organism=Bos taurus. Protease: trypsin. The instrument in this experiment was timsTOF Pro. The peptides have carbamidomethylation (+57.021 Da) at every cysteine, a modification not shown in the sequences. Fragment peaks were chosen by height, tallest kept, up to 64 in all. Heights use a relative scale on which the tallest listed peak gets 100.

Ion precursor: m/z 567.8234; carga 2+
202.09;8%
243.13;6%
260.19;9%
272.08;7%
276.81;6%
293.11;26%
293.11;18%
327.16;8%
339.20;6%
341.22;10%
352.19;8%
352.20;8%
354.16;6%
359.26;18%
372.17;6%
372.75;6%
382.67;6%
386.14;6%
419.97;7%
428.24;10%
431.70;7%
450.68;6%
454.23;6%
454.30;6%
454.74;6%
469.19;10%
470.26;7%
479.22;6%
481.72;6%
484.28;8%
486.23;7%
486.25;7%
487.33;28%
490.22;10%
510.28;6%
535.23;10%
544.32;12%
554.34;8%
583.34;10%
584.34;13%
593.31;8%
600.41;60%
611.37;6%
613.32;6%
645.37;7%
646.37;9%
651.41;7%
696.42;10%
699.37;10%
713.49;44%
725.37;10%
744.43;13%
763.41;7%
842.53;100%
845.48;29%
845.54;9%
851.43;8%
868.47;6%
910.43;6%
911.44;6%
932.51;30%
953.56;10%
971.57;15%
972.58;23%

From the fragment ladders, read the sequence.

The precursor ion at m/z 567.8234 carries charge 2+, so its neutral mass is 1133.632 Da.

From a start of water plus a proton (19.018), the y ions read from the C-terminal end:
y2 260.19: +241.17 = tentatively K + L/I, order unknown
y3 359.26: +99.07 = V
y4 487.33: +128.07 = Q
y5 600.41: +113.08 = L/I
y6 713.49: +113.08 = L/I
y7 842.53: +129.04 = E
y8 971.57: +129.04 = E
Step from the final y ion to the whole peptide (MH+): 163.07 = Y

For the b series, read from the N-terminus and start from a proton (1.007):
b2 293.11: +292.10 = tentatively E + Y, order unknown
b4 535.23: +242.12 = tentatively E + L/I, or K + N, or N + Q, order unknown

That gives YEELLQV(241.17 Da); these steps do not settle the rest. L stands for leucine or isoleucine, which have the same mass.

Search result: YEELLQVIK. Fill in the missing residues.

241.17 = IK (calculated 241.179)
Peptide mass: 1133.633 Da (calculated).

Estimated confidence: 0.90
Other possibilities: YEELIQVIK (0.10)
Interpreted peaks, taking the likeliest candidate: 842.53 y7, 600.41 y5, 713.49 y6, 487.33 y4, 293.11 b2, 359.26 y3, 971.57 y8, 535.23 b4, 953.56 y8-H2O, 341.22 internal LQV, 260.19 y2, 484.28 internal ELLQ, 354.16 internal EEL-H2O, 372.17 internal EEL, 454.30 internal LLQV